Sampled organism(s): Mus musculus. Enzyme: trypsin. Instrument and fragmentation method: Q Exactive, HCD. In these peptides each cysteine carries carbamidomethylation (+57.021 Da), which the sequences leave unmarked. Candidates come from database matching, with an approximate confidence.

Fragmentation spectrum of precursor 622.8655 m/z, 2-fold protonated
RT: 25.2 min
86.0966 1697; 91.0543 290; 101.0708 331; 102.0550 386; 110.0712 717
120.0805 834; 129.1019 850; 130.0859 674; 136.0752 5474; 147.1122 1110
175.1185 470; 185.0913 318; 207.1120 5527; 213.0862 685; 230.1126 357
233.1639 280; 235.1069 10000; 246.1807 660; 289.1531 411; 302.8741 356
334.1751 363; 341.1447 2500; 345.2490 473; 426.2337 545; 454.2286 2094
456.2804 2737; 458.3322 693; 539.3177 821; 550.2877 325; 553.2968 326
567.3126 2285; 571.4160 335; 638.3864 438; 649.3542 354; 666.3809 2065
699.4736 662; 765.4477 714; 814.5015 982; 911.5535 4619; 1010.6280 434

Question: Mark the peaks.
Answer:
mz,ion
86.0966,L/I immonium
101.0708,Q immonium
129.1019,y1-H2O
130.0859,y1-NH3
136.0752,Y immonium
147.1122,y1
185.0913,int(PD-CO)
207.1120,a2
213.0862,int(PD)
235.1069,b2
246.1807,y2
334.1751,b3
341.1447,int(PDQ)
345.2490,y3
454.2286,int(PDQI)
456.2804,y8²⁺
458.3322,y4
567.3126,int(PDQIL)
571.4160,y5
666.3809,int(PDQILV)
699.4736,y6
814.5015,y7
911.5535,y8
1010.6280,y9

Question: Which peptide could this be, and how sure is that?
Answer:
#1 YAVPDQILVVK, probability 0.99

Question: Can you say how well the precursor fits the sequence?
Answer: Theory gives m/z 622.8661; the error is then -0.9 ppm.